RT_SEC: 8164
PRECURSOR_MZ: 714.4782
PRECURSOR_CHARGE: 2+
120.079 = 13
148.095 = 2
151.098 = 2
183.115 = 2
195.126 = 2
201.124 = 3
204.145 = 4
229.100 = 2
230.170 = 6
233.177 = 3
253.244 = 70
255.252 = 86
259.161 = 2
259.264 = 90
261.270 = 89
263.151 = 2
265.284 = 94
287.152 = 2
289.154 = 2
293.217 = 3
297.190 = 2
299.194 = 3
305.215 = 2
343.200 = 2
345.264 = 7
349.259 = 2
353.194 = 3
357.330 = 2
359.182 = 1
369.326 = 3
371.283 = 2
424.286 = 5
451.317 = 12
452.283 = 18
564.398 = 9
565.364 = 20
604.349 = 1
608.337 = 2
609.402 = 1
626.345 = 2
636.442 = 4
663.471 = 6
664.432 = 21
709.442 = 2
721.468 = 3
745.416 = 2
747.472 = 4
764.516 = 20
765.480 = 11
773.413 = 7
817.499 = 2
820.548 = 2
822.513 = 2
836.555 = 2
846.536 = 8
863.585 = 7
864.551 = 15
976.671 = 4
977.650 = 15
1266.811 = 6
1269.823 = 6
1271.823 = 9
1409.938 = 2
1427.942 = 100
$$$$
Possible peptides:
1) (+304.21)-FLVTVIK(+304.21) | very high
Modifications: a TMTpro tag on the N-terminus and a TMTpro tag on K7
Elemental formula: C57[13C]14H120N10[15N]4O15
Precursor error: +0.7 ppm
Explained intensity: 34%
Annotation: y1 at 451.317; y2 at 564.398; y3 at 663.471; y4 at 764.516; y5 at 863.585; y6 at 976.671; b1 at 452.283; b2 at 565.364; b3 at 664.432; b4 at 765.480; b5 at 864.551; b4-H2O at 747.472; b5-H2O at 846.536; a1 at 424.286; a3 at 636.442; a5 at 836.555; p at 1427.942; F immonium at 120.079; whole tag at 305.215

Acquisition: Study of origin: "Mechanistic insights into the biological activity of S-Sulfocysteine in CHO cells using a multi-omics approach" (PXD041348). Sample source (organism): Cricetulus griseus. Experimental condition: run type: fraction series; strain: CHO-K1 GS; material: cells; extract: tryptic peptides, high pH reversed-phase fraction; fraction: fraction 4. enzyme=trypsin. Acquisition was done on timsTOF Pro.